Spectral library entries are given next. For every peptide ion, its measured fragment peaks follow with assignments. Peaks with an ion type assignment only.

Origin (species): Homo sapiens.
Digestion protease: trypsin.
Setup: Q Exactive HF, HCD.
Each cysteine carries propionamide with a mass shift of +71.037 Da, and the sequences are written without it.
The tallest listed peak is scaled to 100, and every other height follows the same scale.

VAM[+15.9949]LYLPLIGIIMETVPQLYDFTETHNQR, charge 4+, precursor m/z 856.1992
[242.1494,4] = internal QL;
[261.0904,9] = internal ME;
[284.1956,6] = internal LIG;
[318.1486,5] = b(3);
[339.2040,13] = internal PQL;
[344.1270,9] = internal MET-H2O;
[362.1389,8] = internal MET;
[381.2498,6] = internal PLIG;
[417.2206,5] = y(3);
[431.2328,5] = b(4);
[554.2764,11] = y(4);
[566.2981,5] = a(5);
[594.2935,12] = b(5);
[617.2959,8] = internal PQLYD;
[643.3826,7] = b(6)-CH4SO;
[655.3246,10] = y(5);
[707.3804,27] = b(6);
[712.3312,7] = y(11)++;
[767.8577,4] = y(12)-NH3++;
[784.3683,7] = y(6);
[804.4259,4] = b(7);
[815.8937,7] = y(13)-H2O++;
[816.3805,9] = y(13)-NH3++;
[824.8890,100] = y(13)++;
[874.4248,10] = y(14)++;
[885.4150,14] = y(7);
[917.5160,21] = b(8);
[980.4677,6] = y(16)-H2O++;
[989.4678,7] = y(16)++;
[989.9665,10] = y(16)++ isotope;
[1030.5897,9] = b(9);
[1032.4718,17] = y(8);
[1046.4890,6] = y(17)-NH3++;
[1054.9944,13] = y(17)++;
[1087.6200,33] = b(10);
[1111.5363,5] = y(18)++;
[1147.5135,25] = y(9);
[1200.7002,10] = b(11);
[1310.5781,28] = y(10);
[1423.6578,17] = y(11);
[1648.7740,52] = y(13)
Reliability: 0.99